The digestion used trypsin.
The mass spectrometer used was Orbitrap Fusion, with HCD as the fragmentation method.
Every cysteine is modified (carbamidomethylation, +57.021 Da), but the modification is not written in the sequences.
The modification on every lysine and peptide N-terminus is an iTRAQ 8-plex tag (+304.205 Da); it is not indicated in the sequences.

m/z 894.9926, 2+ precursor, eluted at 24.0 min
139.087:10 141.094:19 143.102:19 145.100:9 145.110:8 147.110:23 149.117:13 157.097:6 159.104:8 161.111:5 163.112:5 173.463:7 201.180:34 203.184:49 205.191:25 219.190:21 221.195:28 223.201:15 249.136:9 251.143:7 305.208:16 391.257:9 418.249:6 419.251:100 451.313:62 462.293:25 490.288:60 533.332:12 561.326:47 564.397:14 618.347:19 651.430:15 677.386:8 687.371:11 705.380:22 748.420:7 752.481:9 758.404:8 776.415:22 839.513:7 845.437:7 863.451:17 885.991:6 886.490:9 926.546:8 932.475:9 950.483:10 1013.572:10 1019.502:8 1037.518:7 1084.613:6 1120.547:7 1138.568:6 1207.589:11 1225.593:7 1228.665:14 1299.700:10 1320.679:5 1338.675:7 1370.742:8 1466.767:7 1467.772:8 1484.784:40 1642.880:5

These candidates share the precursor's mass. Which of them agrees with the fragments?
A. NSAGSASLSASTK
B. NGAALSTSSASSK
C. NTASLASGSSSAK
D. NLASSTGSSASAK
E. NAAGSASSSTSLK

Select E (NAAGSASSSTSLK). Ion types: b and y; matched: 4 for A, 5 for B, 4 for C, 4 for D and 23 for E.

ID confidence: 99%
Peak assignments: a_1 (391.257), b_1 (419.251), y_1 (451.313), a_2 (462.293), b_2 (490.288), a_3 (533.332), b_3 (561.326), y_2 (564.397), b_4 (618.347), y_3 (651.430), a_5 (677.386), b_5-H2O (687.371), b_5 (705.380), a_6 (748.420), y_4 (752.481), b_6-H2O (758.404), b_6 (776.415), y_5 (839.513), b_7-H2O (845.437), b_7 (863.451), parent-H2O²⁺ (885.991), parent-NH3²⁺ (886.490), y_6 (926.546), b_8-H2O (932.475), b_8 (950.483), y_7 (1013.572), b_9-H2O (1019.502), b_9 (1037.518), y_8 (1084.613), b_10-H2O (1120.547), b_10 (1138.568), b_11-H2O (1207.589), b_11 (1225.593), y_10 (1228.665), y_11 (1299.700), b_12-H2O (1320.679), b_12 (1338.675), y_12 (1370.742)